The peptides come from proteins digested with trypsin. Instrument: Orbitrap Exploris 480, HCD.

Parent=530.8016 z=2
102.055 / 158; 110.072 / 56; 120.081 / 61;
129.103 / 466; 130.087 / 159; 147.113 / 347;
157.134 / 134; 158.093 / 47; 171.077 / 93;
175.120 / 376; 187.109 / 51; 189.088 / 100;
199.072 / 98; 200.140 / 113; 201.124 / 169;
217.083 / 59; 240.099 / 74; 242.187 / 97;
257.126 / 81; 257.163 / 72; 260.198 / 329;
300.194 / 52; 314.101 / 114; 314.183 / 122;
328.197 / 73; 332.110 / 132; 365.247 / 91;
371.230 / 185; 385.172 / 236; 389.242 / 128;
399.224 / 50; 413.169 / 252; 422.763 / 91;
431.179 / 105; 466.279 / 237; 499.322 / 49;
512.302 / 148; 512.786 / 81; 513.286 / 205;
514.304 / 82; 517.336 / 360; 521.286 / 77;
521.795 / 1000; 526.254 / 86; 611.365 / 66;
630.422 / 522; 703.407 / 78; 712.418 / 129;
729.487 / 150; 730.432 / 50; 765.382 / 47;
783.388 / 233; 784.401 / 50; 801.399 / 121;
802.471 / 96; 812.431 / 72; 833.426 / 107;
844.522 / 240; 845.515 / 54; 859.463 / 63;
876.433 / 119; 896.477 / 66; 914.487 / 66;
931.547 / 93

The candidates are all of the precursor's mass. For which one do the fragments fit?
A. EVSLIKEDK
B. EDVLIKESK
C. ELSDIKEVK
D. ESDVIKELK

Answer D: ESDVIKELK. For the b and y ions, the match counts are 4 for A, 4 for B, 4 for C and 16 for D.

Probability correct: 99%
Interpreted peaks: 147.113: y1 | 260.198: y2 | 389.242: y3 | 517.336: y4 | 630.422: y5 | 729.487: y6 | 365.247: y6++ | 844.522: y7 | 422.763: y7++ | 931.547: y8 | 466.279: y8++ | 217.083: b2 | 332.110: b3 | 431.179: b4 | 801.399: b7 | 914.487: b8 | 129.103: y1-H2O | 130.087: y1-NH3 | 242.187: y2-H2O | 371.230: y3-H2O | 499.322: y4-H2O | 199.072: b2-H2O | 314.101: b3-H2O | 413.169: b4-H2O | 526.254: b5-H2O | 783.388: b7-H2O | 896.477: b8-H2O | 102.055: a1 | 189.088: a2 | 521.795: precursor-H2O++